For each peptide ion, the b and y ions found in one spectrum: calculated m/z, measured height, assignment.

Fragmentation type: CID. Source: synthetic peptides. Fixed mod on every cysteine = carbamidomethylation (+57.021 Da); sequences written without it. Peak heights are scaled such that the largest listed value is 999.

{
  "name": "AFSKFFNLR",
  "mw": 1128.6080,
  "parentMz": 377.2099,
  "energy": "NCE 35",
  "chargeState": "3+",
  "masses": [144.605,175.119,201.627,219.113,275.161,288.203,291.158,306.145,348.695,364.692,402.246,412.742,421.713,434.240,456.259,478.255,529.793,549.314,581.308,696.383,728.377,824.478,842.420],
  "heights": [1,5,2,85,3,12,2,4,10,4,23,17,2,1,999,1,131,6,1,19,1,1,1],
  "ion": ["y2++","y1","y3++","b2","y4++","y2","b5++","b3","y5++","b6++","y3","y6++","b7++","b4","y7++","b8++","y8++","y4","b5","y5","b6","y6","b7"]
}

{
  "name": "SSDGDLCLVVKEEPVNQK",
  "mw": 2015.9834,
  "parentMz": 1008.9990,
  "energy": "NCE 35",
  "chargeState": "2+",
  "masses": [290.098,347.120,389.214,462.147,488.283,575.231,585.330,585.336,641.872,652.314,714.378,716.835,721.887,735.261,765.361,778.429,835.943,843.421,848.345,864.453,871.917,921.967,935.946,947.414,965.483,971.516,1046.482,1070.584,1169.652,1174.577,1282.737,1303.620,1432.662,1442.767,1529.715,1555.851,1628.784,1670.878,1727.900,1742.827,1842.927,1870.885],
  "heights": [1,5,176,42,40,57,890,890,22,23,200,4,195,74,16,455,35,449,128,482,19,264,73,241,56,999,191,966,564,32,306,238,826,245,22,37,160,3,5,101,2,15],
  "ion": ["b3","b4","y3","b5","y4","b6","y10++","y5","y11++","b12++","y6","b13++","y12++","b7","b14++","y13++","y14++","y7","b8","y15++","b16++","y16++","b17++","b9","y17++","y8","b10","y9","y10","b11","y11","b12","b13","y12","b14","y13","b15","y14","y15","b16","y16","b17"]
}

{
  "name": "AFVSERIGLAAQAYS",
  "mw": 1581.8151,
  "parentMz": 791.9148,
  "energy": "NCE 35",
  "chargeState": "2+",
  "masses": [269.113,318.181,340.150,402.224,405.213,468.209,487.277,522.795,525.291,534.256,539.246,558.314,610.283,622.343,633.328,657.862,682.862,690.357,723.367,739.394,756.396,780.389,803.441,860.462,893.473,973.547,1044.584,1049.574,1115.621,1178.616,1243.679,1265.648,1314.716,1364.717],
  "heights": [55,18,31,2,14,141,7,26,5,18,123,49,97,163,46,999,253,188,76,941,28,93,255,148,81,468,473,67,488,36,246,67,199,24],
  "ion": ["y2","b3","y3","b7++","b4","y4","b9++","b10++","y10++","b5","y5","b11++","y6","b12++","y12++","b13++","y13++","b6","y7","b14++","y14++","y8","b7","b8","y9","b9","b10","y10","b11","y11","b12","y12","b13","y13"]
}

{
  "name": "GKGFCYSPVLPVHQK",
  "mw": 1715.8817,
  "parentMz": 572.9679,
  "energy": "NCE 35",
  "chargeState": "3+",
  "masses": [186.124,195.610,206.619,243.145,256.153,275.171,275.626,304.679,357.157,361.221,390.214,400.673,412.230,449.200,459.282,498.734,502.798,511.299,550.244,555.276,584.330,603.802,608.352,653.337,664.345,713.308,721.436,721.866,737.879,766.390,785.895,800.340,820.504,830.437,897.392,917.557,996.461,1004.589,1109.545,1167.652,1206.598,1305.666,1327.683,1442.725],
  "heights": [26,2,2,3,3,23,23,186,6,148,16,24,61,48,159,51,26,39,49,165,13,18,999,11,36,62,271,271,14,246,53,123,37,2,3,103,207,9,88,2,1,2,1,1],
  "ion": ["b2","b4++","y3++","b3","y4++","y2","b5++","y5++","b6++","y6++","b4","b7++","y3","b8++","y8++","b9++","y9++","y4","b5","b10++","y10++","b11++","y5","b12++","y11++","b6","y6","b13++","y12++","y13++","b14++","b7","y7","y14++","b8","y8","b9","y9","b10","y10","b11","b12","y11","b13"]
}

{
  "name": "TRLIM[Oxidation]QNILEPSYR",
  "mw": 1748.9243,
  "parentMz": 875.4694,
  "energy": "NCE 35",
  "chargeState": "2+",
  "masses": [258.156,338.182,371.240,425.214,439.243,484.324,493.776,496.264,522.267,550.318,560.293,631.360,651.310,663.366,759.418,764.394,788.414,877.478,986.545,991.521,1099.629,1119.579,1228.672,1266.615,1325.725,1379.699,1412.757,1492.783,1575.820,1648.884],
  "heights": [13,21,7,12,9,18,13,2,999,2,4,22,74,4,17,72,12,6,24,55,62,49,660,23,3,11,4,21,51,1],
  "ion": ["b2","y2","b3","y3","y7++","b4","b8++","y8++","y4","b9++","y9++","b5","y5","b11++","b6","y6","b13++","y7","b8","y8","b9","y9","b10","y10","b11","y11","b12","y12","b13","y13"]
}

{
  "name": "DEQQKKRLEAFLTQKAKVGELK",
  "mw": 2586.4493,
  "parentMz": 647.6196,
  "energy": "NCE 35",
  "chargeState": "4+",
  "masses": [195.123,225.146,245.077,248.825,253.133,260.197,291.524,305.167,315.148,334.210,337.216,342.861,367.892,372.734,373.135,379.196,389.239,405.587,409.554,436.782,446.261,454.610,457.246,458.577,478.289,496.272,501.194,513.788,521.303,545.329,551.335,558.998,578.309,607.877,611.031,613.828,629.289,639.018,653.730,673.424,681.716,687.362,696.428,714.739,716.930,733.746,739.114,743.904,744.461,757.384,776.760,781.451,781.801,794.428,814.455,824.815,837.993,858.457,872.556,913.485,922.505,958.023,980.091,1000.615,1022.071,1026.569,1071.605,1100.116,1101.663,1108.168,1155.612,1214.747,1226.649,1373.717,1486.801,1587.849,1715.907],
  "heights": [9,15,30,10,8,336,1,3,1,3,19,10,19,58,70,13,16,11,8,64,56,9,53,14,16,39,57,58,16,171,45,23,232,73,237,85,212,495,16,196,170,130,160,153,111,234,299,233,585,95,999,179,179,239,799,43,71,409,128,46,147,46,7,18,26,7,15,9,13,9,15,7,15,6,1,2,1],
  "ion": ["y3++","y6+++","b2","y7+++","b6+++","y2","y8+++","b7+++","b5++","y9+++","y6++","b8+++","y10+++","y7++","b3","b6++","y3","y11+++","b10+++","y8++","y4","y12+++","b7++","b11+++","y13+++","b12+++","b4","b8++","y14+++","y5","y10++","y15+++","b9++","y11++","y16+++","b10++","b5","b16+++","y17+++","y6","b17+++","b11++","y18+++","b18+++","y13++","b19+++","y19+++","b12++","y7","b6","b20+++","y14++","y20+++","b13++","b21+++","y21+++","y15++","b14++","y8","b7","b15++","b16++","y17++","y9","b17++","b8","b18++","b19++","y10","y19++","b9","y11","b10","b11","b12","b13","b14"]
}

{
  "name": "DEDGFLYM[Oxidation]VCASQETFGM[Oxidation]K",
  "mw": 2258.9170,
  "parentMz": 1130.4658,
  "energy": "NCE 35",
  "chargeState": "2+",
  "masses": [351.170,360.104,417.125,498.238,564.194,599.286,637.281,677.278,710.799,728.328,792.331,840.341,848.873,856.387,922.407,943.419,950.918,987.376,1008.431,1014.456,1072.952,1086.445,1174.487,1246.475,1273.555,1317.513,1404.545,1420.591,1532.603,1583.654,1661.646,1696.738,1762.693,1900.828,1909.762,1966.783],
  "heights": [69,2,10,71,59,103,11,125,43,140,48,232,91,164,54,481,143,224,151,359,135,513,999,127,558,164,83,763,52,740,135,252,110,6,148,13],
  "ion": ["y3","b3","b4","y4","b5","y5","y11++","b6","y12++","y6","y13++","b7","y14++","y7","y15++","y8","y16++","b8","y17++","y9","y18++","b9","y10","b10","y11","b11","b12","y12","b13","y13","b14","y14","b15","y16","b16","b17"]
}

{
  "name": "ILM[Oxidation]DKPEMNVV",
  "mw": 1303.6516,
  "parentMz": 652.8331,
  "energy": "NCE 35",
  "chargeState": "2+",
  "masses": [217.155,227.175,309.170,331.198,374.211,422.218,462.238,466.231,489.238,539.749,544.759,591.281,594.294,596.291,617.333,688.333,714.385,816.428,843.428,931.455,974.469,1078.491,1088.511,1187.580,1191.575],
  "heights": [15,22,3,9,33,4,9,9,33,50,242,10,999,43,126,44,3,20,22,44,48,74,68,6,2],
  "ion": ["y2","b2","b5++","y3","b3","b7++","y4","y8++","b4","y9++","b9++","y5","b10++","y10++","b5","y6","b6","y7","b7","y8","b8","y9","b9","b10","y10"]
}